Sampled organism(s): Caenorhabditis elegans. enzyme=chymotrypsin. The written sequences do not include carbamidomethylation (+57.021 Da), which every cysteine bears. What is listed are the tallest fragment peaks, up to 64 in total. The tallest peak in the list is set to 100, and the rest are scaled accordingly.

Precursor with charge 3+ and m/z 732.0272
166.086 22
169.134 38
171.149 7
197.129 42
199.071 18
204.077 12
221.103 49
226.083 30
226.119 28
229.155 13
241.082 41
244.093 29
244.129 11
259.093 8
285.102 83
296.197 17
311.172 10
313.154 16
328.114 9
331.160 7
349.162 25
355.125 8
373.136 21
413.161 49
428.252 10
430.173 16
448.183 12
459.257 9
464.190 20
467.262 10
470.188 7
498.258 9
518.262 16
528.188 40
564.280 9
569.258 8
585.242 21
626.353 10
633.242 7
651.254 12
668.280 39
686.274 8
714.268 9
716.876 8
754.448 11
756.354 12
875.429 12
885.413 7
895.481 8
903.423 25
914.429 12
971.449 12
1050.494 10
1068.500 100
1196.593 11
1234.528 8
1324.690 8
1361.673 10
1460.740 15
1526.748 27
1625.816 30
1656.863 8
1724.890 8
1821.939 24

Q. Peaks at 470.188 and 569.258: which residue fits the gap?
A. The step is 99.070; valine (V) has residue mass 99.068 and matches it.

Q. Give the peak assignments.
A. 166.09 (y1+) | 313.15 (y2+) | 914.43 (y8+) | 971.45 (y9+) | 1068.50 (y10+) | 1196.59 (y11+) | 1324.69 (y12+) | 1526.75 (y14+) | 1625.82 (y15+) | 1724.89 (y16+) | 1821.94 (y17+) | 259.09 (b2+) | 373.14 (b3+) | 470.19 (b4+) | 569.26 (b5+) | 1050.49 (y10-H2O+) | 241.08 (b2-H2O+) | 355.13 (b3-H2O+) | 296.20 (internal PVV) | 311.17 (internal NPV) | 331.16 (internal SDK) | 459.26 (internal SDKK) | 467.26 (internal PGPSK) | 498.26 (internal PVVSD) | 626.35 (internal PVVSDK)

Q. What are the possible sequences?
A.
#1 [Acetyl]-SENPVVSDKKPGPSKDSSFF, 99%

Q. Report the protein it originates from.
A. Mitochondrial chaperone BCS1 (bcs-1, Q20755), residues 2 to 21.

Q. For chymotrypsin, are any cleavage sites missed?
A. 1, located after F19.

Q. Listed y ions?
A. y1, y2, y8, y9, y10, y11, y12, y14, y15, y16 and y17.

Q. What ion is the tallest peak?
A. Identity of m/z 1068.500: y10+ - the last 10 residues (PGPSKDSSFF), charge 1+.